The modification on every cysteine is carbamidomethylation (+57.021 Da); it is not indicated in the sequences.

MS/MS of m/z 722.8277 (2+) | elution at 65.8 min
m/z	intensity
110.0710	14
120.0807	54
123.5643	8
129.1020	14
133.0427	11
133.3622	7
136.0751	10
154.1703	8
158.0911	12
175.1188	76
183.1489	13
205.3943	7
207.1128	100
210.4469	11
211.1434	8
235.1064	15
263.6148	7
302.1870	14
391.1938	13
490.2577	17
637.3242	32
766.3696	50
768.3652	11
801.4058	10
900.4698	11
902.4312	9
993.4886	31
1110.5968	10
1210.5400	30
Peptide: SFGCNLEFVTDR
ID confidence: confident
Modified residues: only the fixed ones
Formula: C62H93N17O21S
Calculated monoisotopic mass: 1443.6453 Da
Precursor mass error: -3.1 ppm
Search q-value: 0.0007
Taxon: Phaeodactylum tricornutum
Observed mass: 1443.641 Da
Fragment matches: 120.0807 is immonium F, 133.0427 is immonium C(cam), 158.0911 is y1-NH3, 175.1188 is y1, 207.1128 is a2, 235.1064 is b2, 391.1938 is y3, 490.2577 is y4, 637.3242 is y5, 766.3696 is y6, 993.4886 is y8, 1210.5400 is y10

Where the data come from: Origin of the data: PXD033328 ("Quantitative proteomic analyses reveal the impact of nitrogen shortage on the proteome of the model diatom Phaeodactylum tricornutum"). Sample from Phaeodactylum tricornutum. Digest: trypsin. Acquisition details: instrument Q Exactive HF, fragmentation HCD.